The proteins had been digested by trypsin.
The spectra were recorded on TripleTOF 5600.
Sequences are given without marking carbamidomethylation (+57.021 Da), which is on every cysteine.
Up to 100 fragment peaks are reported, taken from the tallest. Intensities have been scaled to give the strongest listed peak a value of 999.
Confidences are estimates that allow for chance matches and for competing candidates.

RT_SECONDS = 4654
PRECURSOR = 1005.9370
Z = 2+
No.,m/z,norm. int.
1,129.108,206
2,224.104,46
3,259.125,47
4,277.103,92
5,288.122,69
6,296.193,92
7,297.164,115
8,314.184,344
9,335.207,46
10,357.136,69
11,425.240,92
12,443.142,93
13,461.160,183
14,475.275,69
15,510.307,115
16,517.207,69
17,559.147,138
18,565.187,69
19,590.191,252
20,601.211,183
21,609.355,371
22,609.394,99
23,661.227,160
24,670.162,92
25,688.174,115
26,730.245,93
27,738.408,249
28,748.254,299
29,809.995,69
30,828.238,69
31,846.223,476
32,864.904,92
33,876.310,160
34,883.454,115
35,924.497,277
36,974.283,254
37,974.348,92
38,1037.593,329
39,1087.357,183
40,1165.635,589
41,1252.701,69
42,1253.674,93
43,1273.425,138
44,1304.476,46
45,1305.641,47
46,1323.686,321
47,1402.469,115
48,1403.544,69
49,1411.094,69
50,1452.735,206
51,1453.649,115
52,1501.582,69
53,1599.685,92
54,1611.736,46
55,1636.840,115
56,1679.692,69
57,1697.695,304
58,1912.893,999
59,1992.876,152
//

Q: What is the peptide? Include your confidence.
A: NAKPVVEWLQSAES(ph)DEE
Match probability: 0.99

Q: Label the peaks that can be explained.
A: 277.103 y2; 688.174 y5; 974.283 y8; 1501.582 y12; 1697.695 y14; 314.184 b3; 510.307 b5; 738.408 b7; 924.497 b8; 1037.593 b9; 1165.635 b10; 1323.686 b12; 1452.735 b13; 461.160 y4-H3PO4; 590.191 y5-H3PO4; 670.162 y5-H2O; 661.227 y6-H3PO4; 748.254 y7-H3PO4; 828.238 y7-H2O; 876.310 y8-H3PO4; 1599.685 y14-H3PO4; 1679.692 y14-H2O; 425.240 int PVVE

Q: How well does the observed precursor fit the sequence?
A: That is an error of -1.2 ppm, since the calculated m/z is 1005.9382.

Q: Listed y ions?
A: y2, y5, y8, y12 and y14.

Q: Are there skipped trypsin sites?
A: Missed sites: 0.

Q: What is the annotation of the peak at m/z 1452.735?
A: Peak at m/z 1452.735, assigned b13: the first 13 residues (NAKPVVEWLQSAE), charge 1+.